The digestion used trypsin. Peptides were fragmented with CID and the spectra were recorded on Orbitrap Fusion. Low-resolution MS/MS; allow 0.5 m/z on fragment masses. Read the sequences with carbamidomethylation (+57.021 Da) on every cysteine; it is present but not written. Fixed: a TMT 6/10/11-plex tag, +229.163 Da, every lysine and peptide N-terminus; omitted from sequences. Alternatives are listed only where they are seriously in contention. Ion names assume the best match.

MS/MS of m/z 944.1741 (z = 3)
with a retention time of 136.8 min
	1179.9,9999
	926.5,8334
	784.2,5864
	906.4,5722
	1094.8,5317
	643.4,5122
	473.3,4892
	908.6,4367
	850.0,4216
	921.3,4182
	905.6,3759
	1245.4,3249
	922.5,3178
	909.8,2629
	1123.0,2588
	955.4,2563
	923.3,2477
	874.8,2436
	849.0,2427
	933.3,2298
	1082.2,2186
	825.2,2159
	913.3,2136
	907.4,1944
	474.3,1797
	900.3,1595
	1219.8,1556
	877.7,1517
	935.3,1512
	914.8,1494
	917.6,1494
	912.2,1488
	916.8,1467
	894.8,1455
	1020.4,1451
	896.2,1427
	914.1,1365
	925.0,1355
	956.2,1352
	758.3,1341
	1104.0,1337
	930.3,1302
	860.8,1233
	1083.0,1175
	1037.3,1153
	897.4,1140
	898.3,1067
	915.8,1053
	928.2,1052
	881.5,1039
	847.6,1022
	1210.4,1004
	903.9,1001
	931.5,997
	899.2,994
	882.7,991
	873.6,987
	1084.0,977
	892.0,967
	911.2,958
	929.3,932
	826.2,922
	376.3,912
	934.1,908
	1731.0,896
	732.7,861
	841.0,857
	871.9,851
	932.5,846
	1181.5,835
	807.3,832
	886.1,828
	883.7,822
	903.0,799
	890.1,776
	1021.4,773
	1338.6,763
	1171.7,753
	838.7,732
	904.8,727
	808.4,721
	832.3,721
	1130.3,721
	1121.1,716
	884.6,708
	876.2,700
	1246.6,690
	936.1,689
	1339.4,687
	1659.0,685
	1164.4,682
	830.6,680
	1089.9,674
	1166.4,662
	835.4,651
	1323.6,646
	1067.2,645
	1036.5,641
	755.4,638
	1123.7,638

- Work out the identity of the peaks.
  376.3 is y1 +K | 473.3 is y2 +P | 643.4 is y4 +GI | 758.3 is y5 +D | 921.3 is y6 +Y | 1020.4 is y7 +V | 935.3 is y14 2+ | 1323.6 is b7 | 784.2 is b9 2+ +NE | 906.4 is b11 2+ +ML | 955.4 is b12 2+ +V | 1037.3 is b13 2+ +Y | 1094.8 is b14 2+ +D | 1179.9 is b16 2+ +GI | 1123.0 is b15 2+ or y17 2+ | 474.3 is y2 iso1 | 1021.4 is y7 iso1

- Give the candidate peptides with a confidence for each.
  KTCNPTYNEMLVYDGIPK
Reliability: 0.99

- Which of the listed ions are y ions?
  y1, y2, y4, y5, y6, y7 and y14.

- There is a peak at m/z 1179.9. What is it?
  The ion observed at m/z 1179.9 is b16 2+. It represents the first 16 residues (KTCNPTYNEMLVYDGI), charge 2+.

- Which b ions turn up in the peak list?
  b7, b9, b11, b12, b13, b14 and b16.